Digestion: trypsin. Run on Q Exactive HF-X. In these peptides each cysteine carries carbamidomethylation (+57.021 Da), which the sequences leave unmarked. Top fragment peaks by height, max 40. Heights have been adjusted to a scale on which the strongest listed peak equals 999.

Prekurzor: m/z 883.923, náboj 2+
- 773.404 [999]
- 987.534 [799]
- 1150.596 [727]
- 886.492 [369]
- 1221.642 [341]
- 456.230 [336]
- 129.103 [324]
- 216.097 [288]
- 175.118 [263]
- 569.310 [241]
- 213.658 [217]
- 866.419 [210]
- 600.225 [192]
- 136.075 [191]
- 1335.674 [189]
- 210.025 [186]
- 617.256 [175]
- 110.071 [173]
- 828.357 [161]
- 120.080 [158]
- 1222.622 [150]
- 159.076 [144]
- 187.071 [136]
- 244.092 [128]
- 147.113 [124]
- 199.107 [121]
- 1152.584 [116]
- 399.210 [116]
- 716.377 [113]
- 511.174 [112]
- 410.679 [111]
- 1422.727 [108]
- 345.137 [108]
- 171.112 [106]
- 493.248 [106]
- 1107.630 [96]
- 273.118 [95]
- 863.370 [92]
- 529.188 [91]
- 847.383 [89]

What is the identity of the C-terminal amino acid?
Arginine [R].

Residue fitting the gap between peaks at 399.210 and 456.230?
Between the peaks lies a gap of 57.020, matching glycine (G), for which the residue mass is 57.021.

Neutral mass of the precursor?
It is 1765.831 Da, since (m/z − 1.00728) × 2 gives that value.

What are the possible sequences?
#1 TGGESNAYTIGFIGSHR (confidence 0.99)

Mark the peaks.
immonium H 110.071, immonium F 120.080, immonium Y 136.075, b2 159.076, internal IG 171.112, y1 175.118, internal GE 187.071, b3 216.097, internal GGE 244.092, internal SNA 273.118, b4 345.137, y3 399.210, y4 456.230, b6-NH3 529.188, y5 569.310, b7-NH3 600.225, b7 617.256, y6 716.377, y7 773.404, y8 886.492, y9 987.534, y10 1150.596, y11 1221.642, y12 1335.674, y13 1422.727

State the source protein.
Winged helix-turn-helix domain-containing protein (DPMN_075896, A0A9D3YKH3, Dreissena polymorpha), residues 308 to 324.